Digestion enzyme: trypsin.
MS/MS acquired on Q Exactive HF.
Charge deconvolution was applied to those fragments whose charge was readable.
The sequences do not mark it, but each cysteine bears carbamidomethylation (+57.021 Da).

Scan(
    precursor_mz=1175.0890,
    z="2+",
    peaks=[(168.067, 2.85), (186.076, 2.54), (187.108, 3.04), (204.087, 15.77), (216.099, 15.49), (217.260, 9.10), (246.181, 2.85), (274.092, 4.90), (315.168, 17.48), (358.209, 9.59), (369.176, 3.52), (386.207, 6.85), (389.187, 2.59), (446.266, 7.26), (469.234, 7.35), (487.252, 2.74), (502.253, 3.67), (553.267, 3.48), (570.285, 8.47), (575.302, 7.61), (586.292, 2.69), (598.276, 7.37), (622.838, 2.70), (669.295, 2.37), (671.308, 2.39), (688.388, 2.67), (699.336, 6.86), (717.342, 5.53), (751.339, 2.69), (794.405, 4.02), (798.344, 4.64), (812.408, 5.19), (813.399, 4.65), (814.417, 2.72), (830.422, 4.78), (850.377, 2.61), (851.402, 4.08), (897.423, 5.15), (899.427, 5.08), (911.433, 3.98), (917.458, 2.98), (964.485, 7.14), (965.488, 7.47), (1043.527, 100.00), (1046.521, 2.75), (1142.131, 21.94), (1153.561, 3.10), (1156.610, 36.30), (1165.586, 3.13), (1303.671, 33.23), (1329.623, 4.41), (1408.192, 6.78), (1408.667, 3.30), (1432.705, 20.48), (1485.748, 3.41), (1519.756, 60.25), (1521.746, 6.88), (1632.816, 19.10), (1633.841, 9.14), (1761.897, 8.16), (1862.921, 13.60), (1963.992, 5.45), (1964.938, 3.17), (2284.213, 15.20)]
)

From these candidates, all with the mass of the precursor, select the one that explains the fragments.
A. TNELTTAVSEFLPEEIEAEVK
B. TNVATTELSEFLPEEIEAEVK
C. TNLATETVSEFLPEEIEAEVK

B: TNVATTELSEFLPEEIEAEVK. Tally of matched b and y ions: 12 for A, 20 for B and 12 for C.

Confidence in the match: 0.99
Annotated peaks: 246.181 [y2]; 446.266 [y4]; 575.302 [y5]; 688.388 [y6]; 1043.527 [y9]; 1156.610 [y10]; 1303.671 [y11]; 1432.705 [y12]; 1519.756 [y13]; 1632.816 [y14]; 1761.897 [y15]; 1862.921 [y16]; 1963.992 [y17]; 216.099 [b2]; 315.168 [b3]; 386.207 [b4]; 487.252 [b5]; 717.342 [b7]; 830.422 [b8]; 917.458 [b9]; 369.176 [b4-NH3]; 469.234 [b5-H2O]; 570.285 [b6-H2O]; 699.336 [b7-H2O]; 812.408 [b8-H2O]; 813.399 [b8-NH3]; 358.209 [a4]; 598.276 [internal-PEEIE]